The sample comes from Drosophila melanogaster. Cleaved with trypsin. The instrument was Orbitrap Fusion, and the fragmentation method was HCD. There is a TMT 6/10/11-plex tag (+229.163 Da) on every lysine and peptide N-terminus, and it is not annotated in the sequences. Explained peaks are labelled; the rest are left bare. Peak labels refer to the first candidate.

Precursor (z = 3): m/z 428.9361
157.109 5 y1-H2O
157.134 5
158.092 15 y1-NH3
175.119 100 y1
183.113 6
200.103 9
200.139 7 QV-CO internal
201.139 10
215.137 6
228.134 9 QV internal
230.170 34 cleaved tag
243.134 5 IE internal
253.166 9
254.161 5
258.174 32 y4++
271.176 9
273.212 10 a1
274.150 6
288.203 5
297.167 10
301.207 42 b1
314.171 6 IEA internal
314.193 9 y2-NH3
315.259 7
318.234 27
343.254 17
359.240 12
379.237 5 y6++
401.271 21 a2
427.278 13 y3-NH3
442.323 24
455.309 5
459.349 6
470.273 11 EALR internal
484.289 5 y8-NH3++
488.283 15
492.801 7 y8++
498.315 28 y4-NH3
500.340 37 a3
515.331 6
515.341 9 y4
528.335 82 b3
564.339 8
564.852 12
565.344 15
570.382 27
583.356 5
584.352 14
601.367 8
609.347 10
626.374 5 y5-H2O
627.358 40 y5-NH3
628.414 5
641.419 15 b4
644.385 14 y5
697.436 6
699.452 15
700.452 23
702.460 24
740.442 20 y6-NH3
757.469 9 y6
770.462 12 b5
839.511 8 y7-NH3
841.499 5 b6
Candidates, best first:
* AQVIEALRR | confident, 99%
Theoretical neutral mass: 1283.7877 Da
Precursor mass error: -0.9 ppm
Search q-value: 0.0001
Observed mass: 1283.786 Da
Order not shown by the fragments: Q2-V3, L7-R8